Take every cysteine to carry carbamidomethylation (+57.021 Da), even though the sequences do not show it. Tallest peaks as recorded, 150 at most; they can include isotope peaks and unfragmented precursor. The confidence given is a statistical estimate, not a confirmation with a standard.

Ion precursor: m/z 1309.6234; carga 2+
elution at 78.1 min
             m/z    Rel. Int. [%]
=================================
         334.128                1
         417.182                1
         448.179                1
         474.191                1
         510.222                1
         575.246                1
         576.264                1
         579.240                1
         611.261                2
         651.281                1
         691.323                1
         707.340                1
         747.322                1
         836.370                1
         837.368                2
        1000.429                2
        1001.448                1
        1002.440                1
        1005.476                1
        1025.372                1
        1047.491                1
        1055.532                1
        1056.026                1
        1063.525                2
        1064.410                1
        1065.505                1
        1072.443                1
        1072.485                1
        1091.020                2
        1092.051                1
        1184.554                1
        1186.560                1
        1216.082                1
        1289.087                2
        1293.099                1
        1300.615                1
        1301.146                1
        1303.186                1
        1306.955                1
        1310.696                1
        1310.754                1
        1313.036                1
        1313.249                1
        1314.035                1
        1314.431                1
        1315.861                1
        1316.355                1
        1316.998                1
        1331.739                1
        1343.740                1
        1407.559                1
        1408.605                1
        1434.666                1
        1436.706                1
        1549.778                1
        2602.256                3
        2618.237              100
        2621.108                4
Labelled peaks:
- 576.264: y5
- 837.368: y7 +FN
- 1000.429: y8 +Y
- 1184.554: y10 +IA
- 510.222: b5
- 611.261: b6 +T
- 836.370: b9 +GPA
- 1434.666: b15
- 747.322: b8-H2O
- 1300.615: prec-H2O²⁺
- 2618.237: prec
Candidate: TSSYATGPANLGNSLIAYFNENDAK [0.60]
Observed mass: 2617.232 Da

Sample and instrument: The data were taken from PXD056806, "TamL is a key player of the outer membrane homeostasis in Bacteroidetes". The origin of the sample is Flavobacterium johnsoniae. Sample details: medium: CYE medium. Enzymatic digestion was performed using trypsin. Mass spectrometer: timsTOF Pro.